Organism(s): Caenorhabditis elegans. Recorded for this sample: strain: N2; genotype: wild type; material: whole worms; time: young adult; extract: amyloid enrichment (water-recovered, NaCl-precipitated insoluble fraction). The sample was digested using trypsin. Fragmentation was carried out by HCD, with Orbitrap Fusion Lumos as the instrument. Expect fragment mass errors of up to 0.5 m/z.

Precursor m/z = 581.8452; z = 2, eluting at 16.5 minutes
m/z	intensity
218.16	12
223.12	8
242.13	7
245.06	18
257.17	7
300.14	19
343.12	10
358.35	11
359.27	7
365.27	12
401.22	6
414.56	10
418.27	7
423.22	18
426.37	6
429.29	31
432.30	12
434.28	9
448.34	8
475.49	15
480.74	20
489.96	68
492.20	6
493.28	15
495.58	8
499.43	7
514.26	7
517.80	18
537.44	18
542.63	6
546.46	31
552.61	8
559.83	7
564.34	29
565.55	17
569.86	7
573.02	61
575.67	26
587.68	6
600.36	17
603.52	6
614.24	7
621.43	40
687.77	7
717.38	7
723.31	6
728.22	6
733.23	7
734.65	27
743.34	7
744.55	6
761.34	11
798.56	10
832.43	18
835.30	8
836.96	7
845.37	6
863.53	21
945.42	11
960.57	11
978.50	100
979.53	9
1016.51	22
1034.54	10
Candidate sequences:
1. AIDEIKKFAK: 0.99
PTMs: none
Calculated monoisotopic mass: 1161.6758 Da
Explained intensity: 53%
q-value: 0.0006
Residues the ladder does not order: none
Fragment assignments:
* 218.16 = y2
* 365.27 = y3
* 493.28 = y4
* 621.43 = y5
* 863.53 = y7
* 432.30 = y7++
* 978.50 = y8
* 489.96 = y8++
* 546.46 = y9++
* 300.14 = b3
* 429.29 = b4
* 798.56 = b7
* 945.42 = b8
* 1016.51 = b9
* 717.38 = y6-NH3
* 960.57 = y8-H2O
* 537.44 = y9-H2O++
* 401.22 = a4
* 514.26 = a5
* 573.02 = parent-H2O++
* 979.53 = y8 iso1